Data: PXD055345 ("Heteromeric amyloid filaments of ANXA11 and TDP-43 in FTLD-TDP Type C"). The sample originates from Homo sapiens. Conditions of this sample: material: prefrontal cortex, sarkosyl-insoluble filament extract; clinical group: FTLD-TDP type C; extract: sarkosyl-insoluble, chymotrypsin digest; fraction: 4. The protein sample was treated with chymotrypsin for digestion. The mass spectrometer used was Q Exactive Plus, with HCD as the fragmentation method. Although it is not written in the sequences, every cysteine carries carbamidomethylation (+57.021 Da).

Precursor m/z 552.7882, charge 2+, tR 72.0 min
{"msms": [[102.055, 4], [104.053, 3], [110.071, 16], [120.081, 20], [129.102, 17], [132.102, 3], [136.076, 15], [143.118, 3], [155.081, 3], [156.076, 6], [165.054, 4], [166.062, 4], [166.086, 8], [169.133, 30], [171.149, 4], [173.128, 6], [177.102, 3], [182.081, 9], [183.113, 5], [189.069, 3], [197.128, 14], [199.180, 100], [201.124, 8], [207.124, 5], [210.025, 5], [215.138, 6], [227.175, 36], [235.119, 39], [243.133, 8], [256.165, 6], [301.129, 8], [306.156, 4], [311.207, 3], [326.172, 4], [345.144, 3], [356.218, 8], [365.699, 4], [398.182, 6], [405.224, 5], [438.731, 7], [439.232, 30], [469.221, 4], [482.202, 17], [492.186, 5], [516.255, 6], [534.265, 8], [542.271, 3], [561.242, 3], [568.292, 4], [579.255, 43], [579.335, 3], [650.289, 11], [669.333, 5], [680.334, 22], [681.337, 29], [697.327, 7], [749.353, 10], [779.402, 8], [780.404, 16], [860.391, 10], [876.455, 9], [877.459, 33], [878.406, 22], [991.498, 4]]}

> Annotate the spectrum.
182.081 [y1+ +Y] | 345.144 [y2+ +Y] | 482.202 [y3+ +H] | 579.255 [y4+ +P] | 650.289 [y5+ +A] | 749.353 [y6+ +V] | 878.406 [y7+ +E] | 227.175 [b2+ +LL] | 356.218 [b3+ +E] | 561.242 [y4-H2O+] | 860.391 [y7-H2O+] | 199.180 [a2+] | 207.124 [int(PH-CO)] | 215.138 [int(LE-CO)] | 235.119 [int(PH)] | 243.133 [int(LE)] | 301.129 [int(HY)] | 306.156 [int(APH)] | 398.182 [int(PHY)] | 405.224 [int(VAPH)] | 469.221 [int(APHY)] | 102.055 [Imm-E] | 110.071 [Imm-H] | 136.076 [Imm-Y]

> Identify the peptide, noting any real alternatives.
* LLEVAPHYY	almost certain

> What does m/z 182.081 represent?
m/z 182.081 is identified as y1+, representing the last residue (Y), charge 1+.

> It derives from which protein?
Pre-mRNA-splicing factor ATP-dependent RNA helicase DHX16 (DHX16, O60231), residues 1008 to 1016.

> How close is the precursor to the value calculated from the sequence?
The calculated m/z equals 552.7898; accordingly, the error equals -3.0 ppm.

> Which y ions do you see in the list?
y1, y2, y3, y4, y5, y6 and y7.